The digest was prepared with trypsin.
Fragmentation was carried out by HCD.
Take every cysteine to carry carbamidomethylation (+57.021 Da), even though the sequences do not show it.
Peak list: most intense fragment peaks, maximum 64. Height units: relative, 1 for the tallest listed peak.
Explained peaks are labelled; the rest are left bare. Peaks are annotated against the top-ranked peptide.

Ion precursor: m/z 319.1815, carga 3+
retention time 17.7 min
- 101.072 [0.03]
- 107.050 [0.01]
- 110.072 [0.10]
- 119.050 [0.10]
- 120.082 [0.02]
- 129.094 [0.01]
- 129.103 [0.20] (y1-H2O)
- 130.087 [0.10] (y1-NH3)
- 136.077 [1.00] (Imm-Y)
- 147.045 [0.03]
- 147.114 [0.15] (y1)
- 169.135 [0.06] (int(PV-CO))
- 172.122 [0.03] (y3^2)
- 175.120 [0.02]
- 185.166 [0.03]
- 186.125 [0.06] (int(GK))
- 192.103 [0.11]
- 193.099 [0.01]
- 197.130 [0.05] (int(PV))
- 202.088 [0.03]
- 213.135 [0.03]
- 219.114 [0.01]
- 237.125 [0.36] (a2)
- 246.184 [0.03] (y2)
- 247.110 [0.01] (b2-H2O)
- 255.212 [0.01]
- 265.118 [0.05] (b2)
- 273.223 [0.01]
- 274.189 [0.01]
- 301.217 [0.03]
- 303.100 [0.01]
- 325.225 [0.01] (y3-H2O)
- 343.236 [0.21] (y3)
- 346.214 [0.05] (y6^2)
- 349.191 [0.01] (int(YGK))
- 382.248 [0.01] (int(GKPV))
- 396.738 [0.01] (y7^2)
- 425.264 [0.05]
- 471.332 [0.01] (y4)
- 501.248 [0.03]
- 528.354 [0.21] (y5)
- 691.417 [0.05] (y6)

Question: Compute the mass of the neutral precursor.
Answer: Result 954.523 Da; calc: (m/z − 1.00728) × 3.

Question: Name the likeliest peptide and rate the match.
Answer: YTYGKPVK (99%)

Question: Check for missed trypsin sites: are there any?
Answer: No.

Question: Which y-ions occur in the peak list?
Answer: y1, y2, y3, y4, y5, y6 and y7.

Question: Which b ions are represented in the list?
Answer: b2.